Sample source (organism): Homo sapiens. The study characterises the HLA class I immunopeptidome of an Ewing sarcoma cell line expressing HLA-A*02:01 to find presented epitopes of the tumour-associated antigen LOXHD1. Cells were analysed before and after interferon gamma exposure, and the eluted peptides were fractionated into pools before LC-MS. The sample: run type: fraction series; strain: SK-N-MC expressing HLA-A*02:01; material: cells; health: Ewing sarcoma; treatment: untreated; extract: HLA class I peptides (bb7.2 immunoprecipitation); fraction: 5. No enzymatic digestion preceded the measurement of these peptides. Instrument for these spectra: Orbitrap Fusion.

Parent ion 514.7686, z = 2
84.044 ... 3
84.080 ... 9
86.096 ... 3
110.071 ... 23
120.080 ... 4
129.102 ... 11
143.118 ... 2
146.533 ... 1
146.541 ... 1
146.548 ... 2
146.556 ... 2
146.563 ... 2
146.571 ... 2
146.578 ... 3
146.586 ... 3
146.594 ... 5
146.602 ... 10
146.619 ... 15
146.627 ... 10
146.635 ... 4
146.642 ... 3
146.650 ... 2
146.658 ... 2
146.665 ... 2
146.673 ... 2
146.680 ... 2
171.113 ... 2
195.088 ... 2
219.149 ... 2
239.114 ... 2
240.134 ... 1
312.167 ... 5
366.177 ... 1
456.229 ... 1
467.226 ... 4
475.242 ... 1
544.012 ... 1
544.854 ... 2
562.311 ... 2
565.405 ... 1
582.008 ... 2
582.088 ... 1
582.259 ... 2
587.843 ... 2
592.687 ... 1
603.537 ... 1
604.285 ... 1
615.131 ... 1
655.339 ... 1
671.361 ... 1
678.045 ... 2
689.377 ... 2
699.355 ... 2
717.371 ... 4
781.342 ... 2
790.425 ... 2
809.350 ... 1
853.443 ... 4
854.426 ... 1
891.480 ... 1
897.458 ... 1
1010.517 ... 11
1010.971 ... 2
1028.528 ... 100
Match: HTLDHLHGV
Confidence: 99%
Formula: C45H69N15O13 | Precursor mass error: +2.6 ppm | Matched intensity: 51% | Bonds covered: 7 of 8 | Residues whose order the peaks leave open: L3-D4
Marked peaks: imm(L/I) = 86.096, imm(H) = 110.071, b2+ = 239.114, y3+ = 312.167, b8++ = 456.229, b4+ = 467.226, y5+ = 562.311, b5+ = 604.285, a6+ = 689.377, b6-H2O+ = 699.355, b6+ = 717.371, y7+ = 790.425, b7+ = 854.426, y8+ = 891.480, prec+ = 1028.528